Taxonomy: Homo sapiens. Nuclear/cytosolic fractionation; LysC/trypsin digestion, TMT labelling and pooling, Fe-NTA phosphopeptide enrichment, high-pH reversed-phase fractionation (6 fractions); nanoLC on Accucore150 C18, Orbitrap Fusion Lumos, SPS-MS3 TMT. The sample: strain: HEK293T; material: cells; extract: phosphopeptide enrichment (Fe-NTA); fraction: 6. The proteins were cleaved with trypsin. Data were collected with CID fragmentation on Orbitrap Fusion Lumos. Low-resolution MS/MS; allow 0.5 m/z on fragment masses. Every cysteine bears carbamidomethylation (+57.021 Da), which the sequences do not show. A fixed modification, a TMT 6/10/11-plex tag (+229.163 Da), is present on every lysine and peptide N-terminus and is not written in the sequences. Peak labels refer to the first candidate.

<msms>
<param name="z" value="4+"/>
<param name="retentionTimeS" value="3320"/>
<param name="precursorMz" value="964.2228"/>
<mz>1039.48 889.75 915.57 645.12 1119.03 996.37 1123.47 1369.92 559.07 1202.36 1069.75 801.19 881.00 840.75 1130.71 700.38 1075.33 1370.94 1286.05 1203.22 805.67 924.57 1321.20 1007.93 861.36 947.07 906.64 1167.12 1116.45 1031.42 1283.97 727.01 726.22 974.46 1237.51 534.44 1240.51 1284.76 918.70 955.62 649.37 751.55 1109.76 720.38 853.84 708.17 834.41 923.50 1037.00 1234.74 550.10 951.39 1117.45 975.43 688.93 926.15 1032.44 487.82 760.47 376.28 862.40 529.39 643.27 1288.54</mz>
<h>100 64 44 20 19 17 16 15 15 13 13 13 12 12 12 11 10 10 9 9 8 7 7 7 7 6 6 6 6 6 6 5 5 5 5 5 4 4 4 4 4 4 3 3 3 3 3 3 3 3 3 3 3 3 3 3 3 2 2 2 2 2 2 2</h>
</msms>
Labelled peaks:
- y1, 376.28
- y3, 534.44
- y4, 649.37
- y5, 720.38
- y6, 834.41
- y9, 1116.45
- y9^2, 559.07
- y18^2, 996.37
- b7, 861.36
- b8, 974.46
- b11, 1288.54
- b11^2, 645.12
- b20^2, 1039.48
- b22^2, 1123.47
- b24^2, 1202.36
- b25^2, 1286.05
- b27^2, 1369.92
- y17-98^2, 918.70
- y18-98^2, 947.07
- y21-98^2, 1069.75
- y25-98^2, 1234.74
- y16-98^2 or y15^2, 840.75
- y20^2 or b9, 1075.33
- y21^2 or y22-98^2, 1119.03
- b7 13C, 862.40
- b8 13C, 975.43
- y9 13C, 1117.45
Best hit: MGGTDAVITNVSGSVSSAGRPASAS[+79.9663]PAPNANADGTK - 80%; or MGGTDAVITNVSGSVSSAGRPAS[+79.9663]ASPAPNANADGTK - 10%
The site of the modification is ambiguous.
Protein match: BCL-6 corepressor (BCOR, Q6W2J9)
Protein's organism: Homo sapiens
Neutral mass: 3852.862 Da